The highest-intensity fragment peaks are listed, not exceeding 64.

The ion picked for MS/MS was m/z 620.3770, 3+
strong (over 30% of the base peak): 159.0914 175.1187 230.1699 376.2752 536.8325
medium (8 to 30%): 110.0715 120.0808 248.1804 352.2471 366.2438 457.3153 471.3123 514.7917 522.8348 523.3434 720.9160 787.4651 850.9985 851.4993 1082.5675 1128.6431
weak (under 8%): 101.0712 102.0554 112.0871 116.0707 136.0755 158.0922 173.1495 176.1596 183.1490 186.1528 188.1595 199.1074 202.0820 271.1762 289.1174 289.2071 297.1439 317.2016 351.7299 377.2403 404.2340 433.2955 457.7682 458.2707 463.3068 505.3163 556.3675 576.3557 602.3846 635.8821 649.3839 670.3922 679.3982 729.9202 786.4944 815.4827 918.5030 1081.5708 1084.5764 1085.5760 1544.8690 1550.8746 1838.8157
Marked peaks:
ion	m/z
y1 +R	175.1187
y7	787.4651
y8 +M	918.5030
y10 +PL	1128.6431
b3(2+) +[+229.1629]-GSK[+229.1629]	366.2438
b5(2+) +PL	471.3123
b6(2+) +M	536.8325
b8(2+) +PT	635.8821
b9(2+) +S	679.3982
b10(2+) +T	729.9202
y1-17	158.0922
y2-17	271.1762
b7-18(2+)	576.3557
b9-18(2+)	670.3922
b10-18(2+)	720.9160
imm. R-17	112.0871
whole tag	230.1699
Proposed peptides:
- [+229.1629]-GSK[+229.1629]PLMPTSTILR: 99%
Modifications: a TMT 6/10/11-plex tag on the N-terminus and a TMT 6/10/11-plex tag on K3 | Formula: C77[13C]8H149N19[15N]2O22S | Theoretical neutral mass: 1858.1116 Da | Precursor error: -1.3 ppm | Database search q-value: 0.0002

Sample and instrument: Taxonomy: Mus musculus. Digestion protease: trypsin. Instrument and fragmentation method: Q Exactive, HCD.